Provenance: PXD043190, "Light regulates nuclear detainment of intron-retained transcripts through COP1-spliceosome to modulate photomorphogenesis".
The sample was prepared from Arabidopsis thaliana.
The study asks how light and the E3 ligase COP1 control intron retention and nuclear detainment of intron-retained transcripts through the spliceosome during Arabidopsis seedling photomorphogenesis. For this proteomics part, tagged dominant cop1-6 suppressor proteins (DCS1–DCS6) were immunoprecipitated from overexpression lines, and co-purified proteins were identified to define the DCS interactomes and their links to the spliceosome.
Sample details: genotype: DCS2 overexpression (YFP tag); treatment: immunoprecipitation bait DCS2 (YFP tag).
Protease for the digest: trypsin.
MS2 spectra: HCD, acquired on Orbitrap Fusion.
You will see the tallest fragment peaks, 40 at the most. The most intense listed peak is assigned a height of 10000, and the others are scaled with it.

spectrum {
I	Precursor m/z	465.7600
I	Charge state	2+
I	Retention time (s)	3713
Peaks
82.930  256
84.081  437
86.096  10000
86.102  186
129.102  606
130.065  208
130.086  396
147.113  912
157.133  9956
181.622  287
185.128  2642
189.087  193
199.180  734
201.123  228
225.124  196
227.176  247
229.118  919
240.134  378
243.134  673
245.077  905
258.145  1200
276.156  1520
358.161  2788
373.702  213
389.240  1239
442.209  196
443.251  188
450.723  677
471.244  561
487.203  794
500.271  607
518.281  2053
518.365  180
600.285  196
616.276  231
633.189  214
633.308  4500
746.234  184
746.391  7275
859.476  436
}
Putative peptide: ALIDELEK - almost certain, 99%
Modifications: none; Chemical formula: C41H71N9O15; Measured neutral mass: 929.505 Da; Order not shown by the fragments: none
Peak identities:
84.08: immonium K-NH3
86.10: immonium L/I
129.10: y1-H2O
130.09: y1-NH3
147.11: y1
157.13: a2
185.13: b2
199.18: LI-CO internal
201.12: ID-CO internal
225.12: EL-H2O internal
227.18: LI internal
229.12: ID internal
243.13: EL internal
245.08: DE internal
258.15: y2-H2O
276.16: y2
358.16: IDE internal
373.70: y6++
389.24: y3
471.24: LIDE internal
487.20: DELE internal
500.27: y4-H2O
518.28: y4
616.28: y5-NH3
633.31: y5
746.39: y6
859.48: y7